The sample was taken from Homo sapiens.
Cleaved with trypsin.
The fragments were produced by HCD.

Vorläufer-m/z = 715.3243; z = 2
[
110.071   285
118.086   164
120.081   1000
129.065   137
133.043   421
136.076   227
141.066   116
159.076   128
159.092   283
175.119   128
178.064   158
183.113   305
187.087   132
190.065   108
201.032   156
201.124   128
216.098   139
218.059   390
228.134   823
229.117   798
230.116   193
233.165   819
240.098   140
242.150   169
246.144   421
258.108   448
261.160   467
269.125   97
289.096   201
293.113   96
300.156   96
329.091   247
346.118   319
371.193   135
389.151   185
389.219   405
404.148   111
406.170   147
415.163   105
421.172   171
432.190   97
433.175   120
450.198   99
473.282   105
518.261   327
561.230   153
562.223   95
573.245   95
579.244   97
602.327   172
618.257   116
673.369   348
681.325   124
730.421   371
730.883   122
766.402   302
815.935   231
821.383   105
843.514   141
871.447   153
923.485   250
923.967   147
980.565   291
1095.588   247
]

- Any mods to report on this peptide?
  Yes. Modification list: carbamidomethylation on C10.

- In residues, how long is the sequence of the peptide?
  Residue count: 12.

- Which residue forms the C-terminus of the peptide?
  Valine, symbol V.

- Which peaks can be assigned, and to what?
  y1 118.086
y2 246.144
b2 261.160
b3 389.219
b4 518.261
b5 681.325
y2-18 228.134
y2-17 229.117
y3-17 389.151
b7-18 821.383
a2 233.165
internal-QGC[Carbamidomethyl] 346.118
internal-LQE 371.193
internal-QEY 421.172
internal-YGTQ 450.198
Imm-F 120.081
Imm-C(cam) 133.043
Imm-Y 136.076

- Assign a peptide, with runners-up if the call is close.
  FLQEYGTQGC[Carbamidomethyl]QV
Confidence: very high, 99%

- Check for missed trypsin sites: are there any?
  The peptide contains none.